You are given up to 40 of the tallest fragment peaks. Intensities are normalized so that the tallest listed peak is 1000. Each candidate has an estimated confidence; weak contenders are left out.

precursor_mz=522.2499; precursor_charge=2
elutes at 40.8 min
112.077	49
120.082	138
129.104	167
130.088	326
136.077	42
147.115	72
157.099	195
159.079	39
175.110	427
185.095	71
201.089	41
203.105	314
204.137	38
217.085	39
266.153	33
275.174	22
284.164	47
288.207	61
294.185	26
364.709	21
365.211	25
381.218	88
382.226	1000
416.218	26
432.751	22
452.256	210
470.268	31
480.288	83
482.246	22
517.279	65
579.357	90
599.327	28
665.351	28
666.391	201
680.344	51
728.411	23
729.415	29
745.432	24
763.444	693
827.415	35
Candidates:
1) TDFYGGDLR (prob. 0.90)
Modified residues: none; Elemental formula: C46H66N12O16; Theoretical neutral mass: 1042.4720 Da; Error: +12.7 ppm; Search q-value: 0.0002; Neutral mass: 1042.485 Da; Residues whose order the peaks leave open: T1-D2, G5-D7, L8-R9
Annotation:
- 120.08: imm F
- 136.08: imm Y
- 217.09: b2+
- 288.21: y2+
- 517.28: y5+
- 680.34: y6+
- 827.42: y7+

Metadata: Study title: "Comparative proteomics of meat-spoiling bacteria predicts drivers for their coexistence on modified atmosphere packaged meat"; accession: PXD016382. Recorded for this sample: material: bacterial cells; medium: meat simulation medium; time: exponential growth phase. Digested with trypsin. Note that the data were acquired on Q Exactive HF-X with HCD fragmentation.